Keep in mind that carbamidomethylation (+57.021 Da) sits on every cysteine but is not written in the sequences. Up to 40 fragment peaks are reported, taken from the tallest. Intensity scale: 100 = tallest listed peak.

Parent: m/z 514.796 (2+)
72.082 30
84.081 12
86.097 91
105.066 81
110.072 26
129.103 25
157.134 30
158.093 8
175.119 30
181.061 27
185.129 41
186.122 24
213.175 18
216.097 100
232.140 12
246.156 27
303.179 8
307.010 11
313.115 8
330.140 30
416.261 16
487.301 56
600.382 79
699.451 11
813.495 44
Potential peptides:
* SQNVLALAGR [near certain, 99%]
Modified residues: none
Bond coverage: 8 of 9
Observed mass: 1027.577 Da
Explained peaks: {"Imm-V": 72.082, "Imm-L/I": 86.097, "int(LA-CO)": 157.134, "y1-NH3": 158.093, "y1": 175.119, "int(LA)": 185.129, "b2": 216.097, "y2": 232.140, "y3": 303.179, "b3-NH3": 313.115, "b3": 330.140, "y4": 416.261, "y5": 487.301, "y6": 600.382, "y7": 699.451, "y8": 813.495}

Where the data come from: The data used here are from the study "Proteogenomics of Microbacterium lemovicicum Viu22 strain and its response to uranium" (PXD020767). Source organism: Microbacterium sp. LEw-1055. Experimental condition: strain: Viu22. The peptides come from proteins digested with trypsin. Instrument of acquisition: Q Exactive HF.